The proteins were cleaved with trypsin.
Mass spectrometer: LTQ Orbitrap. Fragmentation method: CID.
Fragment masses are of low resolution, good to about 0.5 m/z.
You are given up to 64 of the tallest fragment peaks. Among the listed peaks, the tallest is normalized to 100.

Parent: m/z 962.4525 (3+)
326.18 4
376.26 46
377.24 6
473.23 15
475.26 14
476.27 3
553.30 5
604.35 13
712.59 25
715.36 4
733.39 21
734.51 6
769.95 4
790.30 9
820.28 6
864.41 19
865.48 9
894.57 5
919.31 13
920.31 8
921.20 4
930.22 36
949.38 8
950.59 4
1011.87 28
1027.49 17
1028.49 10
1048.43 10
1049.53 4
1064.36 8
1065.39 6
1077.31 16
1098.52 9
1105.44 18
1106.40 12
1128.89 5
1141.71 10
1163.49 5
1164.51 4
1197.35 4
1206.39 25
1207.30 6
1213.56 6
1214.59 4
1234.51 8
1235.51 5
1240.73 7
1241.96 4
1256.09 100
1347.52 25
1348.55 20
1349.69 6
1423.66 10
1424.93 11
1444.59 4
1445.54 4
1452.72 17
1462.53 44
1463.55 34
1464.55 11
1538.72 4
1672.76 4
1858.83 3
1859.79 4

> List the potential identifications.
[+229.1629]-EGNEMEGEELDPLDAYMEEVK[+229.1629] (99%)

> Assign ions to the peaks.
376.26 y1, 1462.53 b11, 930.22 b15 2+, 1463.55 b11 isotope, 1011.87 b16 2+, 712.59 y10 2+, 1347.52 b10, 1206.39 b19 2+ or a9, 733.39 y4, 1348.55 b10 isotope, 864.41 y5, 1105.44 b8, 1027.49 y6, 475.26 y2, 919.31 b6, 604.35 y3, 1106.40 b8 isotope, 1028.49 y6 isotope, 1423.66 y10, 1141.71 b18 2+, 1048.43 y16 2+, 865.48 y5 isotope, 790.30 b5, 1098.52 y7, 920.31 b6 isotope, 1234.51 b9, 734.51 y4 isotope, 377.24 y1 isotope, 1213.56 y8, 894.57 b14 2+, 1444.59 b11-H2O, 1538.72 y11, 1672.76 b13, 1214.59 y8 isotope, 769.95 y11 2+, 715.36 y4-H2O, 1859.79 b15 isotope, 1858.83 b15, 476.27 y2 isotope

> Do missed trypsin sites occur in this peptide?
Missed sites: 0.

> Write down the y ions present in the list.
y1, y2, y3, y4, y5, y6, y7, y8, y10, y11 and y16.